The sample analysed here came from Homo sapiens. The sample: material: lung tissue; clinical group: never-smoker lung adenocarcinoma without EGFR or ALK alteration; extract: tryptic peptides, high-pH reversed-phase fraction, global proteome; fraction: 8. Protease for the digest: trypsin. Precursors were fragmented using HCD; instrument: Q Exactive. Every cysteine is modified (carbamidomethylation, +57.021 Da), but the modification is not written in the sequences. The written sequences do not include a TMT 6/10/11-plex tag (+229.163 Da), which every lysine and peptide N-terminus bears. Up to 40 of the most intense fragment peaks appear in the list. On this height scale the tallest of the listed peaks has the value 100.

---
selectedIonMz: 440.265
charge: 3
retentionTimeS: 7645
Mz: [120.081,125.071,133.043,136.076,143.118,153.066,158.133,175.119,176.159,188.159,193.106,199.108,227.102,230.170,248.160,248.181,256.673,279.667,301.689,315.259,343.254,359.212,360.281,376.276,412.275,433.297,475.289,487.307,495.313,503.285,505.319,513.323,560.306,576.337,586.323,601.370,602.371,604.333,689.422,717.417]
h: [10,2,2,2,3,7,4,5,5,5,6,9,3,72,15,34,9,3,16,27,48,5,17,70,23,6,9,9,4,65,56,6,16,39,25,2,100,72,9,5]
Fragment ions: Imm-C(cam) at 133.043, internal PE-CO at 199.108, internal PE at 227.102, cleaved tag at 230.170, y3(2+) at 301.689, a1 at 315.259, b1 at 343.254, y1 at 376.276, a2 at 475.289, y2-H2O at 487.307, b2 at 503.285, y2 at 505.319, a3 at 576.337, b3-H2O at 586.323, y3 at 602.371, b3 at 604.333, a4 at 689.422, b4 at 717.417
Candidates:
1) ICTLPEK - 98%
Mods: only the fixed ones; Monoisotopic mass: 1317.7732 Da; Explained intensity: 77%; Bond coverage: 6 of 6; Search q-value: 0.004; Protein's organism: Homo sapiens; Precursor neutral mass: 1317.773 Da; Stretches of unproven order: none